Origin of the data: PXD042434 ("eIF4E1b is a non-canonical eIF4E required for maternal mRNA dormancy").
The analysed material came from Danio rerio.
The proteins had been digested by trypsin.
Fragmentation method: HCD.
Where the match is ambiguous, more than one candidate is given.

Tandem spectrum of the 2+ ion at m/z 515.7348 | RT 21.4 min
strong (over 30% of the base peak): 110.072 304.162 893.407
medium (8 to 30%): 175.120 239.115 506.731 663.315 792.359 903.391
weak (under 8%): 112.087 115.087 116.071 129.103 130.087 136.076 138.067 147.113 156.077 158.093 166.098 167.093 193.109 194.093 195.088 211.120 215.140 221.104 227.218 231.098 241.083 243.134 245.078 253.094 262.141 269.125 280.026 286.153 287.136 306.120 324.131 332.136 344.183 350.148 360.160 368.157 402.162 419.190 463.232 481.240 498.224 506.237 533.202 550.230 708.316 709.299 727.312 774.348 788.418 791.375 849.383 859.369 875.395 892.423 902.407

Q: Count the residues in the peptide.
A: Residue count: 8.

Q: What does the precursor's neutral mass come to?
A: (m/z − 1.00728) × 2 = 1029.455 Da.

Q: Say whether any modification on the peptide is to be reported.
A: Yes, it bears deamidation on Q3.

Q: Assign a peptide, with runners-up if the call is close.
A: HTQ[+0.9840]LMDER
Conf.: almost certain

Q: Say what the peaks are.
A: 175.120 = y1 | 304.162 = y2 | 419.190 = y3 | 550.230 = y4 | 663.315 = y5 | 792.359 = y6 | 893.407 = y7 | 239.115 = b2 | 368.157 = b3 | 481.240 = b4 | 727.312 = b6 | 158.093 = y1-NH3 | 286.153 = y2-H2O | 287.136 = y2-NH3 | 402.162 = y3-NH3 | 533.202 = y4-NH3 | 774.348 = y6-H2O | 875.395 = y7-H2O | 221.104 = b2-H2O | 350.148 = b3-H2O | 463.232 = b4-H2O | 709.299 = b6-H2O | 211.120 = a2 | 506.731 = parent-H2O^2 | 215.140 = int. Q[+0.9840]L-CO | 231.098 = int. TQ[+0.9840] | 243.134 = int. Q[+0.9840]L | 245.078 = int. DE | 344.183 = int. TQ[+0.9840]L | 360.160 = int. LMD | 110.072 = imm(H) | 112.087 = imm(R-NH3)

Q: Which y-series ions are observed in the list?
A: y1, y2, y3, y4, y5, y6 and y7.

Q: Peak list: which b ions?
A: b2, b3, b4 and b6.

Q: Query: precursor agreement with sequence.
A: The m/z calculates to 515.7347, so the error is +0.1 ppm.